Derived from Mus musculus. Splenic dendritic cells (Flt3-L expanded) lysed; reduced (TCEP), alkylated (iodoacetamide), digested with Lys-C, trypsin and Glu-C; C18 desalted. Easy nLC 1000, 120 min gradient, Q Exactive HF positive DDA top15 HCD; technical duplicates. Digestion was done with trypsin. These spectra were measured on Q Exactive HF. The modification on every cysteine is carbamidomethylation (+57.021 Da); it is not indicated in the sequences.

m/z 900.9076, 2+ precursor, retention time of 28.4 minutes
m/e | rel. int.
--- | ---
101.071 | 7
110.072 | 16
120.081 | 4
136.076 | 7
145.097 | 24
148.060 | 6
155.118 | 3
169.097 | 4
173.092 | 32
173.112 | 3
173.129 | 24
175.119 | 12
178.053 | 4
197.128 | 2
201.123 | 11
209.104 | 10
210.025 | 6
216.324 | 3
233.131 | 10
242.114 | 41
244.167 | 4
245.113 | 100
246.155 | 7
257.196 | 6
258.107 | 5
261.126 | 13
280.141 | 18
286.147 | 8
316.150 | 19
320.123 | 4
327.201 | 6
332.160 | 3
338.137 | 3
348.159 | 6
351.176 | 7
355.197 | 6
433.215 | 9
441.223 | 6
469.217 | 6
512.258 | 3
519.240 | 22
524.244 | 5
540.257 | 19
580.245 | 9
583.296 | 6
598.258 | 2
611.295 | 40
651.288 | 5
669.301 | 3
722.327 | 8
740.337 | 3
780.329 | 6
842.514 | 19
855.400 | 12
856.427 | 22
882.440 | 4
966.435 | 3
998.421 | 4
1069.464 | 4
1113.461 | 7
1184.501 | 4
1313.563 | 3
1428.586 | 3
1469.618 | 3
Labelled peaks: 148.060 [y1 +E]; 245.113 [y2 +P]; 316.150 [y3 +A]; 524.244 [y5 +HA]; 855.400 [y8 +PYA]; 1313.563 [y12]; 1428.586 [y13 +D]; 173.092 [b2 +TA]; 740.337 [y7-H2O]; 966.435 [y9-H2O]; 242.114 [b3-H2O]; 355.197 [b4-H2O]; 145.097 [a2]; 169.097 [internal-AP]; 173.129 [internal-SI-CO]; 201.123 [internal-SI]; 209.104 [internal-AH]; 258.107 [internal-QE]; 280.141 [internal-AHA]; 332.160 [internal-PYA]; 351.176 [internal-AHAA]; 469.217 [internal-PYAH]; 540.257 [internal-PYAHA]; 611.295 [internal-PYAHAA]; 101.071 [imm(Q)]; 110.072 [imm(H)]; 136.076 [imm(Y)]
Assignment: TASIDSNQEPYAHAAPE
Probability correct: 0.99
Modified residues: none
Theoretical neutral mass: 1799.7962 Da
Error: +2.5 ppm
Matched intensity: 64%
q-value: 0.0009
Source protein: NAD-dependent malic enzyme, mitochondrial (Me2, Q99KE1)
Position in protein: 355-371
Specificity: one end was not made by the enzyme